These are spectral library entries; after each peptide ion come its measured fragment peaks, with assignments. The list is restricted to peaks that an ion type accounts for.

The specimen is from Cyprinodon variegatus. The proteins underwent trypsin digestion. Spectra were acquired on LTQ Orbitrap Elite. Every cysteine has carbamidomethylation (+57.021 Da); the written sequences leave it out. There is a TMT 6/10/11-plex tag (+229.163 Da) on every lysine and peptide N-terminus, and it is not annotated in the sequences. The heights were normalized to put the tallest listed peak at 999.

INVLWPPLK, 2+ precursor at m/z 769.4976
159.09 124 imm. W
186.12 39 internal-NV-CO
214.12 28 internal-NV
230.17 969 intact tag
300.17 56 internal-LW
315.26 236 a1
327.20 92 internal-NVL
343.25 260 b1
376.28 250 y1
429.30 73 a2
457.30 569 b2
489.36 75 y2
528.37 299 a3
556.36 634 b3
586.41 472 y3
641.45 97 a4
669.45 560 b4
683.47 999 y4
855.52 70 b5
How sure: 0.99

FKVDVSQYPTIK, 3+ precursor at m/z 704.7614
136.08 115 imm. Y
230.17 524 intact tag
349.24 30 a1
376.28 258 y1
377.24 45 b1
489.36 113 y2
524.33 116 b5^2
590.41 163 y3
631.88 205 b7^2
687.46 516 y4
713.41 28 b8^2
734.49 36 b2
850.52 30 y5
948.60 999 b4
1134.69 352 b6
How sure: 0.99

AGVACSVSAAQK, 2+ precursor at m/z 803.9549
230.17 999 intact tag
273.21 209 a1
301.21 191 b1
330.24 37 a2
358.23 315 b2
376.28 311 y1
429.30 405 a3
457.30 386 b3
487.31 51 y2-NH3
500.34 68 a4
504.33 155 y2
528.33 296 b4
575.37 167 y3
646.41 157 y4
660.37 109 a5
688.37 245 b5
733.44 283 y5
747.40 110 a6
757.38 70 b6-H2O
775.40 307 b6
795.44 60 parent-NH3^2
832.51 59 y6
846.47 175 a7
874.46 234 b7
919.54 65 y7
961.49 256 b8
1032.53 88 b9
1079.57 82 y8
1103.56 104 b10
1150.60 77 y9
1606.90 458 parent
How sure: 0.99

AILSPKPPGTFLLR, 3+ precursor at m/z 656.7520
120.08 126 imm. F
175.12 313 y1
230.17 999 intact tag
301.21 294 b1
414.29 289 b2
499.38 62 a3
527.37 179 b3
596.39 71 b4-H2O
614.41 189 b4
677.93 102 y10^2
710.95 126 b10^2
721.44 45 y11^2
777.98 65 y12^2
803.48 180 y7
883.50 104 y8-NH3
900.53 474 y8
1040.72 237 a6
1068.72 329 b6
1441.87 73 y11
1968.24 186 parent
How sure: 0.99